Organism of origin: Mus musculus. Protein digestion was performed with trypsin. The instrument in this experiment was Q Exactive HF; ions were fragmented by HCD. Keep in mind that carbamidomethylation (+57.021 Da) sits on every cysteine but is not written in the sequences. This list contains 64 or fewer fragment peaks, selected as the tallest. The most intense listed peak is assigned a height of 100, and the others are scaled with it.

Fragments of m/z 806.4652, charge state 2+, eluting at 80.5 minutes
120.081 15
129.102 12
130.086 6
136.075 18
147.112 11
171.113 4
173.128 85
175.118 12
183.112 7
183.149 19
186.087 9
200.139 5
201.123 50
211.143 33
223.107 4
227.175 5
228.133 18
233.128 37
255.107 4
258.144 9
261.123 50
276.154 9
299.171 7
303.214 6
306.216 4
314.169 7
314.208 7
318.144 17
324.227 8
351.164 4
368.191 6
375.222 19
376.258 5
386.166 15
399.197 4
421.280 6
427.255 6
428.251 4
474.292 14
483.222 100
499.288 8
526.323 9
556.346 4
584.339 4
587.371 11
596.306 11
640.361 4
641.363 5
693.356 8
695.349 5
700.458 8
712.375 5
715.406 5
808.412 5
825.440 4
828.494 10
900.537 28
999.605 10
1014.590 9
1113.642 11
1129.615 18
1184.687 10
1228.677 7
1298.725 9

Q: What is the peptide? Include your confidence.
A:
  SILNANVAELLVVEK (99%)

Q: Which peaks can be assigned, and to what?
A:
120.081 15 unassigned
129.102 12 y(1)-H2O+
130.086 6 y(1)-NH3+
136.075 18 unassigned
147.112 11 y(1)+
171.113 4 unassigned
173.128 85 a(2)+
175.118 12 unassigned
183.112 7 b(2)-H2O+
183.149 19 unassigned
186.087 9 unassigned
200.139 5 unassigned
201.123 50 b(2)+
211.143 33 unassigned
223.107 4 unassigned
227.175 5 unassigned
228.133 18 unassigned
233.128 37 unassigned
255.107 4 unassigned
258.144 9 y(2)-H2O+
261.123 50 unassigned
276.154 9 y(2)+
299.171 7 LNA internal
303.214 6 unassigned
306.216 4 unassigned
314.169 7 AEL internal
314.208 7 b(3)+
318.144 17 unassigned
324.227 8 unassigned
351.164 4 unassigned
368.191 6 unassigned
375.222 19 y(3)+
376.258 5 unassigned
386.166 15 unassigned
399.197 4 NANV internal
421.280 6 unassigned
427.255 6 AELL internal
428.251 4 b(4)+
474.292 14 y(4)+
483.222 100 unassigned
499.288 8 b(5)+
526.323 9 unassigned
556.346 4 unassigned
584.339 4 y(11)-NH3++
587.371 11 y(5)+
596.306 11 b(6)-NH3+
640.361 4 unassigned
641.363 5 y(12)-NH3++
693.356 8 unassigned
695.349 5 unassigned
700.458 8 y(6)+
712.375 5 unassigned
715.406 5 unassigned
808.412 5 unassigned
825.440 4 unassigned
828.494 10 unassigned
900.537 28 y(8)+
999.605 10 y(9)+
1014.590 9 unassigned
1113.642 11 y(10)+
1129.615 18 unassigned
1184.687 10 y(11)+
1228.677 7 unassigned
1298.725 9 y(12)+
Probable co-eluting peptide: LGTNVDSVLQAVIER (2+), giving 171.113 b(2)+; 175.118 y(1)+; 715.406 y(6)+; 828.494 y(7)+; 1014.590 y(9)+; 1129.615 y(10)+; 1228.677 y(11)+